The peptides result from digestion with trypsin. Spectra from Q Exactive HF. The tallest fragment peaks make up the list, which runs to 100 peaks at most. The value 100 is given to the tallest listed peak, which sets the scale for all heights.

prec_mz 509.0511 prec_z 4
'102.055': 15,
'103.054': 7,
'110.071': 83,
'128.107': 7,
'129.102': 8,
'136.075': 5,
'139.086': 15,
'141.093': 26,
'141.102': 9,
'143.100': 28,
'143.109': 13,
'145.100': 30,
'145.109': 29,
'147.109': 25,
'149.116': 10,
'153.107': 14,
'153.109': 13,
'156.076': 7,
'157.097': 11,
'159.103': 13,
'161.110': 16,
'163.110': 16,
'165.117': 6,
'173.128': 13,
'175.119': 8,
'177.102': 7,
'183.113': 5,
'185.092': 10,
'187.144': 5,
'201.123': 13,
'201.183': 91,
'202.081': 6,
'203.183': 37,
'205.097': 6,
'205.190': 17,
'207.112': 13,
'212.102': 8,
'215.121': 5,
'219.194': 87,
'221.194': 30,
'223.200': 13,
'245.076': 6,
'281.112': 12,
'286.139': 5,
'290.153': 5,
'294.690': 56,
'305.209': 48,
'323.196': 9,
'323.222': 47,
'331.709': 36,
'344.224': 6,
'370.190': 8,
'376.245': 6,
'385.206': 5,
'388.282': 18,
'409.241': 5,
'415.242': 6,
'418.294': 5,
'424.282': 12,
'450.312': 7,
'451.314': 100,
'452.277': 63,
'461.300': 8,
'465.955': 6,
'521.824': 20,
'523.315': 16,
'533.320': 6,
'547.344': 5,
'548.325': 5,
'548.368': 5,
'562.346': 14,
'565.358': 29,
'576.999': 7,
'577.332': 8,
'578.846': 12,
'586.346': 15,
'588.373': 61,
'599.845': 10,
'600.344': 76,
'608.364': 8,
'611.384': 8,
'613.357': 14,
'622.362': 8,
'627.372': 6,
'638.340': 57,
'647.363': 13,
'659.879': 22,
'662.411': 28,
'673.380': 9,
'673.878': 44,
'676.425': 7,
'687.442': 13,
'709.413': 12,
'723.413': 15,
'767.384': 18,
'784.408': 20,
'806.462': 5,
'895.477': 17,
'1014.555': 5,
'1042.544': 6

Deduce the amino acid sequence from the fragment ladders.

The precursor, m/z 509.0511 with charge state 4+, has neutral mass 2032.175 Da.

y series (read from the C-terminus; start 19.018, water plus a proton):
y1 451.314: +432.296 = K(+304.21)
y2 588.373: +137.059 = H
y3 687.442: +99.069 = V
What remains between the final y ion and the whole peptide (MH+)? 1345.74 = a gap that this step does not resolve

The b ions, taken from the N-terminus, build up from a proton (1.007):
b1 452.277: +451.270 = F with the terminal +304.21
b2 523.315: +71.038 = A
b3 638.340: +115.025 = D
b4 767.384: +129.044 = E

Between the cleavages of b 767.384 and y 687.442, by the precursor mass: 579.36 = maybe F + K(+304.21); order not shown

Combined: [+304.2054]-FADE[gap 579.36]VHK[+304.2054]. These steps give only the mass of each gap.

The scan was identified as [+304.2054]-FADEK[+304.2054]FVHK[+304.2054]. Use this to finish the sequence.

Gap 579.36 -> K[+304.2054]F (579.369)
Its calculated mass is 2032.187 Da, and the precursor gives 2032.175.

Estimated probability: 0.99
Labelled peaks:
102.055	imm E
110.071	imm H
294.690	y2++
305.209	whole tag
344.224	y3++
409.241	y4-NH3++
424.282	a1+
451.314	y1+
452.277	b1+
465.955	y6+++
523.315	b2+
588.373	y2+
600.344	b5++
638.340	b3+
673.878	b6++
687.442	y3+
709.413	EK[+304.2054]F internal
723.413	b7++
767.384	b4+